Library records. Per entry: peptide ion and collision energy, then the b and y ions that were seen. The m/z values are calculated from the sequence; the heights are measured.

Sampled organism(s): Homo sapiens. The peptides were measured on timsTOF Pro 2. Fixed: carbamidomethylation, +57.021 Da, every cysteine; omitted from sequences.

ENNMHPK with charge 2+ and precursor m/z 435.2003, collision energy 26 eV
244.17 / 5825 <y2>
358.14 / 3037 <b3>
381.22 / 9491 <y3>
512.26 / 9999 <y4>
626.31 / 6201 <y5>
723.29 / 4558 <b6>
740.35 / 9115 <y6>

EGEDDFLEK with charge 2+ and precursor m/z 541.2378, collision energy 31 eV
276.16 / 7778 <y2>
389.24 / 7553 <y3>
536.31 / 6000 <y4>
651.33 / 9999 <y5>
766.36 / 4887 <y6>

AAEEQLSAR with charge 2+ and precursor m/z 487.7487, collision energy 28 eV
272.12 / 3794 <b3>
333.19 / 5380 <y3>
401.17 / 690 <b4>
446.27 / 6825 <y4>
529.23 / 1861 <b5>
574.33 / 4069 <y5>
703.37 / 9999 <y6>
832.42 / 3723 <y7>
903.45 / 3447 <y8>

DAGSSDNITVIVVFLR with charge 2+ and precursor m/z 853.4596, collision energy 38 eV
331.12 / 9672 <b4>
418.16 / 7704 <b5>
435.27 / 1639 <y3>
533.18 / 6064 <b6>
534.34 / 6064 <y4>
633.41 / 9999 <y5>
647.23 / 3442 <b7>
746.49 / 1639 <y6>
760.31 / 6557 <b8>
845.56 / 1639 <y7>
946.61 / 7377 <y8>

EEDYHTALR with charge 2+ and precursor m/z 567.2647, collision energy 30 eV
288.20 / 5454 <y2>
359.24 / 6816 <y3>
374.12 / 6591 <b3>
460.29 / 9999 <y4>
537.18 / 3864 <b4>
597.35 / 4772 <y5>
674.24 / 1250 <b5>
760.41 / 3408 <y6>
846.33 / 1250 <b7>
875.44 / 5454 <y7>
959.41 / 1363 <b8>

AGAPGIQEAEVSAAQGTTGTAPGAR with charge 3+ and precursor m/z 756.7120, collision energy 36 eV
246.16 / 9999 <y2>
297.16 / 4509 <b4>
354.18 / 3935 <b5>
400.23 / 3852 <y4>
444.73 / 3525 <y10^2>
467.26 / 1803 <b6>
471.27 / 4672 <y5>
508.76 / 4016 <y11^2>
544.28 / 1885 <y12^2>
572.32 / 5165 <y6>
595.32 / 820 <b7>
629.34 / 820 <y7>
724.36 / 3442 <b8>
730.38 / 3361 <y8>
795.40 / 820 <b9>
831.43 / 2049 <y9>
888.45 / 2788 <y10>
924.44 / 2622 <b10>
1016.51 / 3115 <y11>
1070.54 / 901 <y23^2>
1087.55 / 820 <y12>
1245.62 / 901 <y14>

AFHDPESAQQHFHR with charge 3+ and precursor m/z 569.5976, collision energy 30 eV
312.18 / 2951 <y2>
356.17 / 2049 <b3>
426.71 / 820 <y6^2>
459.25 / 2622 <y3>
462.23 / 3361 <y7^2>
471.20 / 4099 <b4>
492.21 / 4016 <b9^2>
505.75 / 5576 <y8^2>
568.25 / 984 <b5>
570.27 / 6064 <y9^2>
596.31 / 9506 <y4>
618.80 / 9999 <y10^2>
676.31 / 2049 <y11^2>
697.29 / 2131 <b6>
698.31 / 5981 <b12^2>
724.36 / 4179 <y5>
744.84 / 3525 <y12^2>
784.33 / 1721 <b7>
852.42 / 1803 <y6>
983.42 / 1066 <b9>
1010.49 / 2458 <y8>
1111.48 / 3278 <b10>
1139.53 / 984 <y9>

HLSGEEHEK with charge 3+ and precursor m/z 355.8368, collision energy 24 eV
251.15 / 5092 <b2>
327.15 / 9272 <b6^2>
338.18 / 6547 <b3>
395.20 / 1999 <b4>
413.21 / 1817 <y3>
460.20 / 9999 <b8^2>
524.25 / 9091 <b5>
542.26 / 8910 <y4>
653.29 / 2363 <b6>
671.30 / 2181 <y5>
728.32 / 8910 <y6>
815.35 / 8725 <y7>

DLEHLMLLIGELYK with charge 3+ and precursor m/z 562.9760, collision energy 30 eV
361.71 / 4736 <y6^2>
495.22 / 5659 <b4>
608.30 / 1316 <b5>
609.32 / 9999 <y5>
722.41 / 6313 <y6>
739.34 / 3156 <b6>
835.49 / 3288 <y7>
852.43 / 1448 <b7>

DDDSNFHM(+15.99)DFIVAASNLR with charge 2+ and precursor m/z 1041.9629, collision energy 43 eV
402.25 / 3703 <y3>
489.28 / 4814 <y4>
560.32 / 1852 <y5>
631.35 / 9999 <y6>
694.23 / 9257 <b6>
730.42 / 6479 <y7>

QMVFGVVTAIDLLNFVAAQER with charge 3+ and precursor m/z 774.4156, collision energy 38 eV
260.11 / 5825 <b2>
304.16 / 5385 <y2>
359.17 / 1208 <b3>
467.74 / 4284 <y8^2>
503.26 / 2856 <y4>
506.24 / 1318 <b4>
563.26 / 3955 <b5>
574.29 / 7250 <y5>
638.34 / 7250 <y11^2>
662.33 / 2307 <b6>
673.36 / 4943 <y6>
761.40 / 3186 <b7>
820.43 / 9999 <y7>
933.49 / 2746 <b9>
934.47 / 7802 <y8>
982.04 / 7690 <y18^2>
1047.56 / 1099 <y9>
1161.60 / 1099 <b11>
1274.68 / 1099 <b12>
1275.67 / 4504 <y11>

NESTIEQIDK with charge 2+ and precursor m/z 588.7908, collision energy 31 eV
244.09 / 9999 <b2>
262.14 / 3635 <y2>
331.12 / 3838 <b3>
375.22 / 3737 <y3>
432.17 / 4948 <b4>
503.28 / 5048 <y4>
632.33 / 8485 <y5>
674.30 / 4748 <b6>
745.41 / 1010 <y6>
846.46 / 5253 <y7>
933.49 / 1212 <y8>
1030.47 / 1111 <b9>

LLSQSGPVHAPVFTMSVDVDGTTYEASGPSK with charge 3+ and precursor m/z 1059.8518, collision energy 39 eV
227.18 / 6352 <b2>
314.21 / 8515 <b3>
331.20 / 3379 <y3>
388.22 / 8110 <y4>
442.27 / 1351 <b4>
475.25 / 6215 <y5>
520.75 / 9730 <y10^2>
529.30 / 6620 <b5>
546.29 / 1487 <y6>
586.32 / 5810 <b6>
593.83 / 7568 <b12^2>
667.37 / 9999 <b13^2>
675.33 / 6484 <y7>
683.37 / 1487 <b7>
717.89 / 1487 <b14^2>
782.44 / 1351 <b8>
783.41 / 8647 <b15^2>
806.87 / 6078 <y16^2>
826.93 / 3242 <b16^2>
838.39 / 6889 <y8>
872.39 / 3108 <y17^2>
876.46 / 3379 <b17^2>
922.91 / 5947 <y18^2>
933.97 / 6215 <b18^2>
939.44 / 3513 <y9>
983.51 / 2973 <b19^2>
990.54 / 3784 <b10>
1040.49 / 6620 <y10>
1041.02 / 6352 <b20^2>
1069.53 / 1351 <b21^2>
1097.51 / 3242 <y11>
1120.06 / 2702 <b22^2>
1170.58 / 7704 <b23^2>
1212.54 / 2702 <y12>
1252.11 / 5541 <b24^2>
1296.62 / 1351 <y25^2>
1311.61 / 1487 <y13>
1333.73 / 3784 <b13>
1426.63 / 3108 <y14>
1476.19 / 2837 <y29^2>
1525.70 / 3242 <y15>

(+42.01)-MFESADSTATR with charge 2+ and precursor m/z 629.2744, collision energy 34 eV
321.13 / 4587 <b2>
347.20 / 5292 <y3>
448.25 / 4587 <y4>
535.28 / 9999 <y5>
650.31 / 4941 <y6>
721.35 / 6469 <y7>
808.38 / 1765 <y8>
937.42 / 6469 <y9>